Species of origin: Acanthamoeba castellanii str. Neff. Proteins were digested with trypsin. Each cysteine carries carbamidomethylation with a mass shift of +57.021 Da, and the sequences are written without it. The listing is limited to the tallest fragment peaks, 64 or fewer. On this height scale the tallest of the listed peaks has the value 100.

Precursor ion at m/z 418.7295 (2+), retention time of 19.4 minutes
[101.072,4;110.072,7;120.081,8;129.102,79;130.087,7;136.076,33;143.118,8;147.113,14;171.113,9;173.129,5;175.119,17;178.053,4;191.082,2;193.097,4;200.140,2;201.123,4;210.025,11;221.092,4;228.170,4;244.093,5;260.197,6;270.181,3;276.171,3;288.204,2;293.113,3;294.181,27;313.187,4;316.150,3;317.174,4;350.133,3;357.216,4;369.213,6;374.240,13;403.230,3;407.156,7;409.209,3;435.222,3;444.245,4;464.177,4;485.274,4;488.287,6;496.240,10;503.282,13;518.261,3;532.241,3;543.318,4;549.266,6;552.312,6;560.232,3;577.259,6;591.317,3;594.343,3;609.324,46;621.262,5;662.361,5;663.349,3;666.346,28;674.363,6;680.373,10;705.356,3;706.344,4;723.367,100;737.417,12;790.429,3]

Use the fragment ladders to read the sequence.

The precursor m/z of 418.7295 at charge 2+ translates to a neutral mass of 835.444 Da.

The y series is read from the C-terminus and starts from water plus a proton (19.018):
y1 147.113: +128.095 = K
y2 260.197: +113.084 = L/I
y3 374.240: +114.043 = N
y4 503.282: +129.042 = E
y5 666.346: +163.064 = Y
y6 723.367: +57.021 = G
The whole peptide (MH+) lies 113.08 above the last y ion, matching L/I

b ladder as read from the N-terminus, with a proton (1.007) as the base:
b2 171.113: +170.106 = a gap, perhaps A + V, or G + L/I
b(n) 577.259: +406.146 = an unassigned stretch
Gap from the last b ion to MH+ - H2O: 241.18 = a gap, perhaps K + L/I

LGYENLK is the matched peptide, and its calculated mass is 835.444 Da. Note that the steps do not separate L from I.

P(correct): 99%
Marked peaks: 147.113 = y1 | 260.197 = y2 | 374.240 = y3 | 503.282 = y4 | 666.346 = y5 | 723.367 = y6 | 171.113 = b2 | 577.259 = b5 | 129.102 = y1-H2O | 130.087 = y1-NH3 | 357.216 = y3-NH3 | 485.274 = y4-H2O | 705.356 = y6-H2O | 706.344 = y6-NH3 | 560.232 = b5-NH3 | 143.118 = a2 | 549.266 = a5 | 193.097 = internal GY-CO | 221.092 = internal GY | 244.093 = internal EN | 293.113 = internal YE | 350.133 = internal GYE | 407.156 = internal YEN | 464.177 = internal GYEN | 136.076 = imm Y